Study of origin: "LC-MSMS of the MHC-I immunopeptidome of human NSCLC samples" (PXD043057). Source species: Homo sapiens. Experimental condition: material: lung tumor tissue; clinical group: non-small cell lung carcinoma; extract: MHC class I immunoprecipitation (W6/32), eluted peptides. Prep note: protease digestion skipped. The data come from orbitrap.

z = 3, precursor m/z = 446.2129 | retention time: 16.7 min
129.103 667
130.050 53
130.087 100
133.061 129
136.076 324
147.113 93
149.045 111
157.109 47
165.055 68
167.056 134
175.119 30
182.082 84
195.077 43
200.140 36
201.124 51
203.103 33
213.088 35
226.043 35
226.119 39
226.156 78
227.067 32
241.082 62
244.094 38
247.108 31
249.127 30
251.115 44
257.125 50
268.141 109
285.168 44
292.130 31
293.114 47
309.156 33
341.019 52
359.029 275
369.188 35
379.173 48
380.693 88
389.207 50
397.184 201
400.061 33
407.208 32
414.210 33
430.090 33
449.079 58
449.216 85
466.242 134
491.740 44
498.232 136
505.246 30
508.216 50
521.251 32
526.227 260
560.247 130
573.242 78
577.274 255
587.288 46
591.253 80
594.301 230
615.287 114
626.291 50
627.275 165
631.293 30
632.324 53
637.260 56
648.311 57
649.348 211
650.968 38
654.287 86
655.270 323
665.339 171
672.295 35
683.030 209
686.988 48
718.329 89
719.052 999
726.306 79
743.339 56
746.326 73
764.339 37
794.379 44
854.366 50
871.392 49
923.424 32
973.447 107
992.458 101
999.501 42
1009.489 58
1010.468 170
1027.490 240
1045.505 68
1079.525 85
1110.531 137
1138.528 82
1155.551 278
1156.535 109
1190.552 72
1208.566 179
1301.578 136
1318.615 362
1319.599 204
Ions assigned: 136.08 = Imm-Y, 182.08 = y(1), 241.08 = b(2)-NH3, 292.13 = y(2)-H2O, 293.11 = y(2)-NH3, 397.18 = b(3)-NH3, 414.21 = b(3), 449.22 = y(3)-NH3, 466.24 = y(3), 505.25 = b(8)-H2O 2+, 526.23 = b(4)-NH3, 577.27 = y(4)-NH3, 594.30 = y(4), 648.31 = y(5)-NH3, 654.29 = b(5)-H2O, 655.27 = b(5)-NH3, 665.34 = y(5), 672.30 = b(5), 726.31 = b(6)-NH3, 743.34 = b(6), 794.38 = y(6), 854.37 = b(7)-NH3, 871.39 = b(7), 923.42 = y(7), 999.50 = a(8), 1009.49 = b(8)-H2O, 1010.47 = b(8)-NH3, 1027.49 = b(8), 1079.53 = y(8), 1138.53 = b(9)-NH3, 1155.55 = b(9), 1190.55 = y(9)-H2O, 1208.57 = y(9)
Top hit: QEREEAQRQY (confidence 0.99)
PTMs: none; Precursor mass error: +0.1 ppm; Share of listed intensity explained: 37%; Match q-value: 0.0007; Species: Homo sapiens; Order not shown by the fragments: none